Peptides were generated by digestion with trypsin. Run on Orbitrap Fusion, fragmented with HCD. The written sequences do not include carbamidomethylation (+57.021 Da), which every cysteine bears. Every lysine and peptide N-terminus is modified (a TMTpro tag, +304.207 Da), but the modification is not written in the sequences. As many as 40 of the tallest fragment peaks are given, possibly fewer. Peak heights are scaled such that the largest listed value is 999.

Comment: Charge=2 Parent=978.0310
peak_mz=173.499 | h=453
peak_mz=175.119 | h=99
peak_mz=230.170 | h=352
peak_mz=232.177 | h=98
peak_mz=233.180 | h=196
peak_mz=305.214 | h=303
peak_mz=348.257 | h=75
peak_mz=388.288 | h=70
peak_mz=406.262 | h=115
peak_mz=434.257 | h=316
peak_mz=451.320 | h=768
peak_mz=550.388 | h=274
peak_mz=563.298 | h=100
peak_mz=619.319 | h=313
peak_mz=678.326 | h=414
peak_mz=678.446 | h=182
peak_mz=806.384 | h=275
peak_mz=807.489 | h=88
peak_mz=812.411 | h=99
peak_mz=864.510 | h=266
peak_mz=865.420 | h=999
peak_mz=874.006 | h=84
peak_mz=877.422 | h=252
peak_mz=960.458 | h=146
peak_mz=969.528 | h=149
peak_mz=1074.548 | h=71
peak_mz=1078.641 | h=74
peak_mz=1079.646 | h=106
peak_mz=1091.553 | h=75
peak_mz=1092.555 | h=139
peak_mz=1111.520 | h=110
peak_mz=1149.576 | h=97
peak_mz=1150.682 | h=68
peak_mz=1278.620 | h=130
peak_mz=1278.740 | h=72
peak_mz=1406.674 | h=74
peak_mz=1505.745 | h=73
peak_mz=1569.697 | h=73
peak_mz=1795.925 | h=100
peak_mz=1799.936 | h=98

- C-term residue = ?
  Lysine, K.

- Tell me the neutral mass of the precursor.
  1954.047 Da, i.e. (m/z − 1.00728) × 2.

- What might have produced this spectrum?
  EEDQATLGEQVK (high)

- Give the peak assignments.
  451.320,y1
678.326,b3
434.257,b1
305.214,whole tag
806.384,b4
550.388,y2
864.510,y5
877.422,b5
678.446,y3
960.458,b6-18
406.262,a1
563.298,b2
807.489,y4
1091.553,b7
1078.641,y7

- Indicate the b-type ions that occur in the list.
  b1, b2, b3, b4, b5 and b7.

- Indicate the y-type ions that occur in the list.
  y1, y2, y3, y4, y5 and y7.

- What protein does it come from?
  Serine/Arginine-related protein 53 (Rsrc1, Q5PPJ2), residues 216 to 227 (shared; other genes: 1).